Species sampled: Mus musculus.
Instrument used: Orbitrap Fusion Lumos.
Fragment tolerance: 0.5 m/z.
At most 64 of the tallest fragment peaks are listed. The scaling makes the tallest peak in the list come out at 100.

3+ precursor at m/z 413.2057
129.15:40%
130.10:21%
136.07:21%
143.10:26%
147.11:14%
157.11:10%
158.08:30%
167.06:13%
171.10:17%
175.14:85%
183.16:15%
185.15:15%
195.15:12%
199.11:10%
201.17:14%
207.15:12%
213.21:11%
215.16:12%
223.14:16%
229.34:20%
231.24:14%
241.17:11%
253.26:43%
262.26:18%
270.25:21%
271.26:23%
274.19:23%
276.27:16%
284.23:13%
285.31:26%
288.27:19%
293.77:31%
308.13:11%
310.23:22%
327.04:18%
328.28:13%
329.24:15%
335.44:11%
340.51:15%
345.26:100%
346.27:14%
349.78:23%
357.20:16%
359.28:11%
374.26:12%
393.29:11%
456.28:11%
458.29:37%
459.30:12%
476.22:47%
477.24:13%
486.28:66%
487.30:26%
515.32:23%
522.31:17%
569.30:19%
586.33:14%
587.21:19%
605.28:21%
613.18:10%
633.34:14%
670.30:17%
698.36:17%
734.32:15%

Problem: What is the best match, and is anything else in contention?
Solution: LRSEM(ox)EMGLR
Chance of being right: 99%

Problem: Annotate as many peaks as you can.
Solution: 345.26 y(3), 175.14 y(1), 486.28 b(4), 476.22 y(4), 458.29 y(4)-H2O, 158.08 y(1)-NH3, 487.30 b(4) isotope, 605.28 y(5), 270.25 b(2), 288.27 y(2), 357.20 b(3), 329.24 a(3), 633.34 b(5), 477.24 y(4) isotope, 157.11 y(1)-H2O

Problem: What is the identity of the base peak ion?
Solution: Identity of m/z 345.26: y(3) - the last 3 residues (GLR), charge 1+.

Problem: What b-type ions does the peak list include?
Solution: b2, b3, b4 and b5.